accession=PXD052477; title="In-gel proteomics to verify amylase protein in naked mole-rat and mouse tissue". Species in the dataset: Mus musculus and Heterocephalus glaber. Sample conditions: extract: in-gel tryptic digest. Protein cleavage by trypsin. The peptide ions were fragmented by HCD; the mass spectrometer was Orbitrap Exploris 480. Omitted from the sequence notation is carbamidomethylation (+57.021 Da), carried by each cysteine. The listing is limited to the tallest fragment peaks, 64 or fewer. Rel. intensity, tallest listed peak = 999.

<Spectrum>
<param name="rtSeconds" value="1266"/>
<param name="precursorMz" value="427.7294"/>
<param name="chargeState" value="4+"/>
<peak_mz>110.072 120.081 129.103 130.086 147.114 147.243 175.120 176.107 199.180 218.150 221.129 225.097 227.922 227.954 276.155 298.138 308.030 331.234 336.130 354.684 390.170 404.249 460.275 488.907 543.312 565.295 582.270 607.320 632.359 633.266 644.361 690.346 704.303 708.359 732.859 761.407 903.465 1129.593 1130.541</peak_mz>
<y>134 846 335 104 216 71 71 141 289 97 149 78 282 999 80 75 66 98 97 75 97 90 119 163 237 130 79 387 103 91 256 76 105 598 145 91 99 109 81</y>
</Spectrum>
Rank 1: LIQSHPEAAEDLKEK
Assignment confidence: 0.99
PTMs: none; Molecular formula: C74H122N20O26; Mass error: +2.7 ppm; Intensity explained: 35%; Cleavages seen: 7 of 14; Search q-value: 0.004
Labelled peaks:
b(13)-NH3 2+ 708.359
y(1)-H2O 129.103
a(2) 199.180
y(1) 147.114
y(13)-NH3 2+ 732.859
H immonium 110.072
y(10) 2+ 565.295
y(10) 1129.593
y(1)-NH3 130.086
y(5) 632.359
y(8) 903.465
y(6) 761.407
y(3) 404.249
y(2) 276.155
int. PEA 298.138